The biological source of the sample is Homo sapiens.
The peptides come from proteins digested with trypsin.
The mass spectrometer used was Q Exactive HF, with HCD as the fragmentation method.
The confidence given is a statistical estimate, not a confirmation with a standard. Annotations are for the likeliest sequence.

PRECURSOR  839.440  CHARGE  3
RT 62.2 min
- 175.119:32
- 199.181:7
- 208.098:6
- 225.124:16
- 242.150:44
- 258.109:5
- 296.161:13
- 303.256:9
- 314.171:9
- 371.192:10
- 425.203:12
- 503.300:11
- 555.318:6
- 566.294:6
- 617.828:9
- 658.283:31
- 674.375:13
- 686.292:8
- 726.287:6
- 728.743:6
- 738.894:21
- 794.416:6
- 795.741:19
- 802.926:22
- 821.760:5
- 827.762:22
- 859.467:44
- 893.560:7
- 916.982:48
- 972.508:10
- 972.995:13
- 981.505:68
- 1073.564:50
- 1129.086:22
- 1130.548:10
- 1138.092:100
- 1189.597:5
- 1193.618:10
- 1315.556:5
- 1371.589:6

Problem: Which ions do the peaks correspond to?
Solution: 175.119 = y1 +R | 566.294 = y4 +YID | 503.300 = y8++ | 617.828 = y10++ +ND | 674.375 = y11++ +L | 738.894 = y12++ +E | 802.926 = y13++ +Q | 859.467 = y14++ +L | 916.982 = y15++ +D | 981.505 = y16++ +E | 1073.564 = y17++ +K[Propionyl] | 1138.092 = y18++ +E | 242.150 = b2 +LQ | 371.192 = b3 +E | 555.318 = b4 +K[Propionyl] | 794.416 = y13-NH3++ | 972.508 = y16-H2O++ | 972.995 = y16-NH3++ | 1129.086 = y18-H2O++ | 225.124 = b2-NH3 | 258.109 = internal QE | 296.161 = internal EK[Propionyl]-H2O | 314.171 = internal EK[Propionyl]

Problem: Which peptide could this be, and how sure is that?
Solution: {"LQEK[Propionyl]EDLQELNDRLAVYIDR": "90%"}